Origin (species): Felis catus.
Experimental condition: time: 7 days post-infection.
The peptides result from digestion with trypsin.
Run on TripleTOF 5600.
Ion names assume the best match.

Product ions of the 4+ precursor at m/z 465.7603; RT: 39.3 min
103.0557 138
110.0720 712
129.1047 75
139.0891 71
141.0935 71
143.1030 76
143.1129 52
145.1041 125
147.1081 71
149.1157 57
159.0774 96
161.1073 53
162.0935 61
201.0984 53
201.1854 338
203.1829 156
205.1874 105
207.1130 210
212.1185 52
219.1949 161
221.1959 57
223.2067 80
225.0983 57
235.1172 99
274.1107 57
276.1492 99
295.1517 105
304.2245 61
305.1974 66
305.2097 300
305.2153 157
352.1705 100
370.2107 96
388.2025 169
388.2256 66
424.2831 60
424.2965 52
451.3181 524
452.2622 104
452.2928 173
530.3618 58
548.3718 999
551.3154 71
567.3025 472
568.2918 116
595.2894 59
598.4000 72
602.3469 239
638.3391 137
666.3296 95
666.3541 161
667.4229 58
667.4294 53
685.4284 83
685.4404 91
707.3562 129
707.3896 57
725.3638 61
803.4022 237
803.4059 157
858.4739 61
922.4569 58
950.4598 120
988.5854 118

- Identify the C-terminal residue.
  Residue: lysine (K).

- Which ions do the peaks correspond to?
  451.3181 y1 +K[iTRAQ8plex], 548.3718 y2 +P, 685.4284 y3 +H, 988.5854 y6 +FGV, 567.3025 b2 +[iTRAQ8plex]-FD, 638.3391 b3 +A, 725.3638 b4 +S, 530.3618 y2-18, 707.3562 b4-18, 424.2831 a1, 110.0720 immonium H, 305.2097 whole tag

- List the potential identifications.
  [iTRAQ8plex]-FDASFFGVHPK[iTRAQ8plex] (confidence 99%)

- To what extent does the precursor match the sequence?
  Theory gives m/z 465.7621; the error is then -3.8 ppm.

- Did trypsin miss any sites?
  There are none.

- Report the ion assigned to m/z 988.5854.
  That peak, m/z 988.5854, is y6: the last 6 residues (FGVHPK), charge 1+.

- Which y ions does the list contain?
  y1, y2, y3 and y6.